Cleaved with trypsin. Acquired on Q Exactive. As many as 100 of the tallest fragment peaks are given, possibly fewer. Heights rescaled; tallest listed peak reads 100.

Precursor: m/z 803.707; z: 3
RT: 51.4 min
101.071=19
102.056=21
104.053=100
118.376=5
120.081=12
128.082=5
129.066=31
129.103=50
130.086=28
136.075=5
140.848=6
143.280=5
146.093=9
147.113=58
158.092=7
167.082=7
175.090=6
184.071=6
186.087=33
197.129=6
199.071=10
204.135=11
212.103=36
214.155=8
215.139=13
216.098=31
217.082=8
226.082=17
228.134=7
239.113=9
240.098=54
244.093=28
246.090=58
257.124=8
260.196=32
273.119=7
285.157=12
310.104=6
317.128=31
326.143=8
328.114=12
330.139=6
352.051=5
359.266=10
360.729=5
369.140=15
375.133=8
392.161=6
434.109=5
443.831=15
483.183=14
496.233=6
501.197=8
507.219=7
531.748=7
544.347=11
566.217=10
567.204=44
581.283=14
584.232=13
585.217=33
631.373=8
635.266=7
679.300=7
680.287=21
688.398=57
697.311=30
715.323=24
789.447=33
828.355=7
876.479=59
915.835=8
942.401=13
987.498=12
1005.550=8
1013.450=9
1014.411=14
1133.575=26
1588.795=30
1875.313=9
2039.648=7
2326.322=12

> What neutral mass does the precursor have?
The expression (m/z − 1.00728) × 3 evaluates to 2408.099 Da.

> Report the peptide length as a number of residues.
A total of 22 residues.

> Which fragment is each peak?
147.113 y1 +K, 260.196 y2 +L, 359.266 y3 +V, 544.347 y5 +GQ, 631.373 y6 +S, 688.398 y7 +G, 789.447 y8 +T, 876.479 y9 +S, 1133.575 y11 +EQ, 257.124 b2 +QQ, 501.197 b4 +ED, 715.323 b6 +TI, 129.103 y1-H2O, 130.086 y1-NH3, 239.113 b2-H2O, 240.098 b2-NH3, 369.140 b3-NH3, 483.183 b4-H2O, 584.232 b5-H2O, 585.217 b5-NH3, 697.311 b6-H2O, 828.355 b7-H2O, 942.401 b8-H2O, 1014.411 b9-NH3, 101.071 a1, 158.092 internal NA-CO, 186.087 internal NA, 197.129 internal TI-H2O, 199.071 internal DT-H2O, 215.139 internal TI, 216.098 internal QS, 217.082 internal DT, 226.082 internal NE-H2O, 228.134 internal QV, 244.093 internal NE, 246.090 internal MN, 273.119 internal SGQ, 285.157 internal GQV, 317.128 internal MNA, 330.139 internal GSGQ, 375.133 internal MNE, 102.056 imm E, 104.053 imm M

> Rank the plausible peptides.
QQEDTIMNAMNEQSTGSGQVLK
Match confidence: 0.99